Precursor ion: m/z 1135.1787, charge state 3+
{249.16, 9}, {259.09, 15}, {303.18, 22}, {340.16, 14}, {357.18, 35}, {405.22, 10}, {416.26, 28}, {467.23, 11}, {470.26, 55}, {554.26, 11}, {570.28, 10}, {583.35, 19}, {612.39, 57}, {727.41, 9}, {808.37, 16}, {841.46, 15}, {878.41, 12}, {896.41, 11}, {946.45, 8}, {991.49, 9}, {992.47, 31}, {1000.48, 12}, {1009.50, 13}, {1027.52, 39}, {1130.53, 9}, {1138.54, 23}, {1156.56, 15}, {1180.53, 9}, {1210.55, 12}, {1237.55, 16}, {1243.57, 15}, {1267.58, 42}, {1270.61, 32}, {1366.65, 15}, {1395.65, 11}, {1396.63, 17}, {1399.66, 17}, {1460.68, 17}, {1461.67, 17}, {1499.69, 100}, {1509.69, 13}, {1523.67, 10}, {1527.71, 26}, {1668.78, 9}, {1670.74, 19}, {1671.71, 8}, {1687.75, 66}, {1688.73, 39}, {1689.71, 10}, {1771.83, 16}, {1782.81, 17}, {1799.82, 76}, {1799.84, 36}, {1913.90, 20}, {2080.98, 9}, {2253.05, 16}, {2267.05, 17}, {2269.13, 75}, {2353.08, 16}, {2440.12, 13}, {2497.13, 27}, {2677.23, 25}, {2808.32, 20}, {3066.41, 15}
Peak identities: none made
Proposed peptides: not identified

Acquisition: Species sampled: Homo sapiens. Proteins were proteolysed with trypsin. What were the spectra measured on? Orbitrap Exploris 480. Multiply charged fragments may be listed at their singly charged m/z, since the data were charge-deconvoluted.